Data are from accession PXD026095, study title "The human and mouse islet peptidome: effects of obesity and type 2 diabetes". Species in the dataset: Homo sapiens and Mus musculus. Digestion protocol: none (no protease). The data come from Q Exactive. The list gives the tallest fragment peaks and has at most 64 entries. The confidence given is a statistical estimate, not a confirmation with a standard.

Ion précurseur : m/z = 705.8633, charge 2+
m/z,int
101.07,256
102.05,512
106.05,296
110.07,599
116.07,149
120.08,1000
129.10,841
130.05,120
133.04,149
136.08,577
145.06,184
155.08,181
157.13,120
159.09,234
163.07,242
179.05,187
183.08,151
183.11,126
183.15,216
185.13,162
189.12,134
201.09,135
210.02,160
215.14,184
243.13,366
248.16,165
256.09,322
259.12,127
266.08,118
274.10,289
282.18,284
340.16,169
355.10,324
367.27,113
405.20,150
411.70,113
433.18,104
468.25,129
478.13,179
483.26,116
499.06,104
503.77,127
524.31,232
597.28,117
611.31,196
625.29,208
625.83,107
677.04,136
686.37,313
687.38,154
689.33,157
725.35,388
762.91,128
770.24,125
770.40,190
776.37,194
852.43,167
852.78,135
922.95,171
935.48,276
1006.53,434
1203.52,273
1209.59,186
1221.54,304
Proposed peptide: GGPGAGSLQPLALEGS
Reliability: very likely
Could also be: none
Mods: none
Bonds covered: 6 of 15
Measured neutral mass: 1409.712 Da
Order not fixed by the main ion series: G1-A5, G6-Q9, P10-L11, L13-E14
Peaks accounted for: 102.05 imm. E | 1006.53 b12 | 725.35 b9 | 686.37 y7 | 106.05 y1 | 274.10 y3-H2O | 935.48 b11 | 101.07 imm. Q | 163.07 y2 | 145.06 y2-H2O | 340.16 b5 | 405.20 y4